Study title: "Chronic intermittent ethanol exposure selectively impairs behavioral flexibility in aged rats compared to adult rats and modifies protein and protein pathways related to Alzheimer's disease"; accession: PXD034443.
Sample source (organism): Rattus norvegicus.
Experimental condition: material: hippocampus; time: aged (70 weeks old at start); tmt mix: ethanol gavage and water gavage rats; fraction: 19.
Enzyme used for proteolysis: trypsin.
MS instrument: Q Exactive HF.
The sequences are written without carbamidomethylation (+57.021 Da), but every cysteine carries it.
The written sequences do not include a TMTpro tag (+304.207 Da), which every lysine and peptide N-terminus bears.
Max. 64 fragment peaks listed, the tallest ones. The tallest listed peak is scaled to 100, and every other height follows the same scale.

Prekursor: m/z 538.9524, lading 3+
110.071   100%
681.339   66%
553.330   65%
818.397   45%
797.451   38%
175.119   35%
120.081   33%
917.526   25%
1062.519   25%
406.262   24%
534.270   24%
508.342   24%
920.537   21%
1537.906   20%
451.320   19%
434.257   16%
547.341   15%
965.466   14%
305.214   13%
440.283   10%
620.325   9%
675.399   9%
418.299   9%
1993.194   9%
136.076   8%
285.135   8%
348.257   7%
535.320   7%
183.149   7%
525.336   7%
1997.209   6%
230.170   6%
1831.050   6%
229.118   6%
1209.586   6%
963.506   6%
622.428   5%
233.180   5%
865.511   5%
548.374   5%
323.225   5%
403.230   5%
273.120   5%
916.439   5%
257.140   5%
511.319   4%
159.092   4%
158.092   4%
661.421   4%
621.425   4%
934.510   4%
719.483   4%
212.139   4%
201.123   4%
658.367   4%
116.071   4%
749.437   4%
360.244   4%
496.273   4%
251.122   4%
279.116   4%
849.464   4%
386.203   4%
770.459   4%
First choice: TFPFHFMLDR - very strong
Modified residues: only the fixed ones | Molecular formula: C71[13C]7H112N16[15N]2O17S | Error: +0.3 ppm | Intensity explained: 64%
Ions assigned: immonium H 110.071, immonium F 120.081, y1-NH3 158.092, y1 175.119, LD-CO internal 201.123, LD internal 229.118, FM-CO internal 251.122, FH-CO internal 257.140, y2-NH3 273.120, FM internal 279.116, FH internal 285.135, tag ion 305.214, y3-NH3 386.203, y3 403.230, b1 406.262, a2 525.336, y4 534.270, b2-H2O 535.320, b2 553.330, y5 681.339, b4 797.451, y6 818.397, b5 934.510, y7 965.466, y8 1062.519, y9 1209.586